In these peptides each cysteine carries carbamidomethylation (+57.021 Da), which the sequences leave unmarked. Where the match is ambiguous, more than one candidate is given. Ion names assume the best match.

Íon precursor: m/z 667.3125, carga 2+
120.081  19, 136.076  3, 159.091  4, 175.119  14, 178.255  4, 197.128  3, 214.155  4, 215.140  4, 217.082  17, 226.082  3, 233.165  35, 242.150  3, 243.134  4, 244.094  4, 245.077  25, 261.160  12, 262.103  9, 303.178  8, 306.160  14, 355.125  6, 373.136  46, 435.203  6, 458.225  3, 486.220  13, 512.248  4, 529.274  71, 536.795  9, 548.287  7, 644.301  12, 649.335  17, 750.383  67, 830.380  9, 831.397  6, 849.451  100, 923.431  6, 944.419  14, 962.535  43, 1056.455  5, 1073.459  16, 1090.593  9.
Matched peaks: 175.119 [y1 +R], 303.178 [y3 +GA], 529.274 [y5 +PE], 644.301 [y6 +D], 830.380 [y7 +W], 944.419 [y8 +N], 1073.459 [y9 +E], 261.160 [b2 +FL], 512.248 [y5-NH3], 233.165 [a2], 120.081 [imm F], 159.091 [imm W]
Best hit: FLENWDPEGAR (confidence 0.99)
Modified residues: none; Formula: C60H84N16O19; Theoretical neutral mass: 1332.6099 Da; Explained intensity: 33%; Bond coverage: 7 of 10; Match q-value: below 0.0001; Residues the ladder does not order: F1-L2, P7-E8, G9-A10
Probable second peptide in the scan: DEQIVTTLEMR (2+, m/z 667.84): 245.077 [b2], 306.160 [y2], 373.136 [b3], 435.203 [y3], 486.220 [b4], 548.287 [y4], 649.335 [y5], 750.383 [y6], 849.451 [y7], 962.535 [y8], 1090.593 [y9]

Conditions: Sample origin: Moorella thermoacetica ATCC 39073. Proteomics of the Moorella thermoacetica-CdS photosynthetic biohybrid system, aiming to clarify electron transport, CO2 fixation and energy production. Digestion protease: trypsin. Run on Orbitrap Fusion Lumos, fragmented with HCD.